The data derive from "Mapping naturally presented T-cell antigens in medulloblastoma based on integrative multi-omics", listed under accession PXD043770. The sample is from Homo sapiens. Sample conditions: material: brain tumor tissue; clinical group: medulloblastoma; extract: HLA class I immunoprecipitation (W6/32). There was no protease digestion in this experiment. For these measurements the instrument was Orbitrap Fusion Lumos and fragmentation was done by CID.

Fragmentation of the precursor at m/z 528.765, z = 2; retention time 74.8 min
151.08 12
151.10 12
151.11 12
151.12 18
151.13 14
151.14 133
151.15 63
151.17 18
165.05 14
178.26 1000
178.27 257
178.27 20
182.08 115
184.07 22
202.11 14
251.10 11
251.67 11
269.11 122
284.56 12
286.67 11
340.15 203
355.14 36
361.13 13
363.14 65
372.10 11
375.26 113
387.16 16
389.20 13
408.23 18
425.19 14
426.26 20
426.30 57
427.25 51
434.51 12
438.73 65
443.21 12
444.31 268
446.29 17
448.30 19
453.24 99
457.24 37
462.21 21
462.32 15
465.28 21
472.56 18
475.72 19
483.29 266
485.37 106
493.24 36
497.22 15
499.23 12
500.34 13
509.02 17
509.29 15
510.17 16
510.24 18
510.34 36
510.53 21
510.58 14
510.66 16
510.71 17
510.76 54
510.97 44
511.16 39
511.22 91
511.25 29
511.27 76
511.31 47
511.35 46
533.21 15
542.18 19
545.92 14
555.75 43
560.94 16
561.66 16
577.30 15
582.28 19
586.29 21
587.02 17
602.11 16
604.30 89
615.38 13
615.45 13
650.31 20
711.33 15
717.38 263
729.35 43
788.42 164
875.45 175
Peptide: EVVFELASY
Posterior probability: 0.99
Mods: none; Elemental formula: C50H73N9O16; Share of listed intensity explained: 26%; Protein: FERM domain-containing protein 4A (FRMD4A, Q9P2Q2); Residues: 136-144; Organism: Homo sapiens; Precursor neutral mass: 1055.515 Da
Peak assignments:
717.38 → b6
340.15 → y3
875.45 → b8
788.42 → b7
269.11 → y2
182.08 → y1
453.24 → y4
604.30 → b5
729.35 → y6
457.24 → b4-H2O
586.29 → b5-H2O
582.28 → y5
711.33 → y6-H2O
251.10 → y2-H2O